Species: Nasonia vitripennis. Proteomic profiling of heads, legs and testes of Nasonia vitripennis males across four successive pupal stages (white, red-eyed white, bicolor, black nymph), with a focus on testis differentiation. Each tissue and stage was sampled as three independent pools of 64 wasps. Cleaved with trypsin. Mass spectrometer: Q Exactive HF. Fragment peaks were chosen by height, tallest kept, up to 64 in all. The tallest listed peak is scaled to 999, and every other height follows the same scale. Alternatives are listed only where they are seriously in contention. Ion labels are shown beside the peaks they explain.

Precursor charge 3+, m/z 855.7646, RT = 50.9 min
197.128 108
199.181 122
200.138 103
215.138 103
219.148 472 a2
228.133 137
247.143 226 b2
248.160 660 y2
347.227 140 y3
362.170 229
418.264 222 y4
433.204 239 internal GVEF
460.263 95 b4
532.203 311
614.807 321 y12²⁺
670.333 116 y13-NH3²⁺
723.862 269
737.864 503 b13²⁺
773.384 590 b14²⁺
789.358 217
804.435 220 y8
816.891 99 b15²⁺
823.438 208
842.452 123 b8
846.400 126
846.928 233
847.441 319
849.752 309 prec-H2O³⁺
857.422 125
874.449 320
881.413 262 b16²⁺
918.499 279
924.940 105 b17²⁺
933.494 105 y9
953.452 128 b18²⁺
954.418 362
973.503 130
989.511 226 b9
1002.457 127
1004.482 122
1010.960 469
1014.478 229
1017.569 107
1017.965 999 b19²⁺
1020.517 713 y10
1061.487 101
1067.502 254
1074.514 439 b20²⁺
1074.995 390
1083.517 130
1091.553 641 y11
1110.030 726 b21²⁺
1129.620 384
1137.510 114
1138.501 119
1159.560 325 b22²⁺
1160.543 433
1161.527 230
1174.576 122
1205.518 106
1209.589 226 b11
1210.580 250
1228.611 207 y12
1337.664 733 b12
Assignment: VFGRPGVEFYGQHASESGEIAVTK (99%)
Chemical formula: C115H173N31O36 | Error: +2.3 ppm | Share of listed intensity explained: 58% | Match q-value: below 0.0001